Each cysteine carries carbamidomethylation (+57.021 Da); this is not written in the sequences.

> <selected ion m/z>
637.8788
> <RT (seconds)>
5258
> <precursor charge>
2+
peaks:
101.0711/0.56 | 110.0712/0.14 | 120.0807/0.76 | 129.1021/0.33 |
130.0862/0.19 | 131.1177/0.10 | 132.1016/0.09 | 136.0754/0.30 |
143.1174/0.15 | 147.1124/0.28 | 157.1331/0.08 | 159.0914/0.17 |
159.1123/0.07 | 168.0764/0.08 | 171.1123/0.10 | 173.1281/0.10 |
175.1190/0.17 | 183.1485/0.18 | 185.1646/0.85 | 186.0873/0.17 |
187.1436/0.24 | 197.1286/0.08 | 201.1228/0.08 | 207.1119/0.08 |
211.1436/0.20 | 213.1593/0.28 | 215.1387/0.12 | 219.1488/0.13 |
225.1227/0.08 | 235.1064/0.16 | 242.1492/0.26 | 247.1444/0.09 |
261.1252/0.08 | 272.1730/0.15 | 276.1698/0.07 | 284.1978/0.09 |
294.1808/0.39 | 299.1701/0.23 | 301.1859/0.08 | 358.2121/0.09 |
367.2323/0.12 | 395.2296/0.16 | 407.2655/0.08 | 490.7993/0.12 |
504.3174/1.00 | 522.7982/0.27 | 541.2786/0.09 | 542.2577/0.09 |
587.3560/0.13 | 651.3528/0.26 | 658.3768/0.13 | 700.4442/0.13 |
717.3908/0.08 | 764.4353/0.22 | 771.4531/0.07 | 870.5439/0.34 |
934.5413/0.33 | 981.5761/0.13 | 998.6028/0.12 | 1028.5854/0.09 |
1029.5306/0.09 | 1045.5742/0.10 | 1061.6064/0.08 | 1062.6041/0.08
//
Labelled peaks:
| m/z | ion |
|---|---|
| 147.1124 | y_1 +K |
| 294.1808 | y_2 +F |
| 407.2655 | y_3 +L |
| 504.3174 | y_4 +P |
| 651.3528 | y_5 +M[Oxidation] |
| 764.4353 | y_6 +L |
| 934.5413 | y_8 +GL |
| 1062.6041 | y_9 +Q |
| 213.1593 | b_2 +VL |
| 981.5761 | b_9 |
| 129.1021 | y_1-18 |
| 130.0862 | y_1-17 |
| 276.1698 | y_2-18 |
| 587.3560 | y_5-64 |
| 870.5439 | y_8-64 |
| 998.6028 | y_9-64 |
| 1045.5742 | y_9-17 |
| 185.1646 | a_2 |
| 143.1174 | internal GL-28 |
| 171.1123 | internal GL |
| 183.1485 | internal PL-28 |
| 186.0873 | internal QG |
| 211.1436 | internal PL |
| 242.1492 | internal LQ |
| 261.1252 | internal LM[Oxidation] |
| 284.1978 | internal GLL |
| 299.1701 | internal LQG |
| 358.2121 | internal PLF |
| 101.0711 | immonium Q |
| 120.0807 | immonium F |
First choice: VLQGLLM[Oxidation]PLFK
Estimated probability: 0.99
Not ruled out: -
Mods: oxidation on M7 | Elemental formula: C61H103N13O14S | Monoisotopic mass: 1273.7468 Da | Precursor error: -3.0 ppm | Cleavages seen: 8 of 10 | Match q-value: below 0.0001

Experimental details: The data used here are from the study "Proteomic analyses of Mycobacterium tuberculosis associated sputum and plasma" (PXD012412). The study covers Mycobacterium tuberculosis and Homo sapiens. Sample conditions: extract: FASP tryptic digest. Digestion of the proteins employed trypsin. Measured on Q Exactive (HCD).